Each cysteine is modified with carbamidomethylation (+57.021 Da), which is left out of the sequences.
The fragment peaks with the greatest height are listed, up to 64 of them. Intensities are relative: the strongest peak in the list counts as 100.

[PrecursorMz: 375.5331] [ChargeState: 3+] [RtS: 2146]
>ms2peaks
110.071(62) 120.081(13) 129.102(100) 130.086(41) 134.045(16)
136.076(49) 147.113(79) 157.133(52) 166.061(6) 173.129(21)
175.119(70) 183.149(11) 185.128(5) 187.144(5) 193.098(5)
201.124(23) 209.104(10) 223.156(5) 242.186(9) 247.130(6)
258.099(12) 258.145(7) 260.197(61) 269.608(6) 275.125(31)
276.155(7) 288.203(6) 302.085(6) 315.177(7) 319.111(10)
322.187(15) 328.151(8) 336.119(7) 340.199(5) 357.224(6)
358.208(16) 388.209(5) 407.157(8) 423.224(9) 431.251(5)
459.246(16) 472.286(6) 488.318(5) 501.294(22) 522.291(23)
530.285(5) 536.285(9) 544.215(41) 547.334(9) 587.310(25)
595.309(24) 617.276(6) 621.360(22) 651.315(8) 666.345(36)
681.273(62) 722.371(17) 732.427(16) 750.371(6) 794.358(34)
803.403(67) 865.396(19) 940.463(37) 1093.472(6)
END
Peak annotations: 147.113 is y1; 260.197 is y2; 595.309 is y5; 666.345 is y6; 803.403 is y7; 940.463 is y8; 185.128 is b2; 322.187 is b3; 459.246 is b4; 530.285 is b5; 587.310 is b6; 750.371 is b7; 865.396 is b8; 129.102 is y1-H2O; 130.086 is y1-NH3; 242.186 is y2-H2O; 157.133 is a2; 431.251 is a4; 722.371 is a7; 209.104 is internal-HA; 247.130 is internal-HH-CO; 275.125 is internal-HH; 336.119 is internal-GYD; 388.209 is internal-LHH; 407.157 is internal-AGYD; 110.071 is imm. H; 136.076 is imm. Y
Proposed sequence: ALHHAGYDLK
Estimated confidence: 99%
Modified residues: none | Intensity explained: 59% | Bonds covered: 8 of 9 | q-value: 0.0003

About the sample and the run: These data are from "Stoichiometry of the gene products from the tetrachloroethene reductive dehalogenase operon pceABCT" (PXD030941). Digested with trypsin. Instrument | Orbitrap Exploris 480.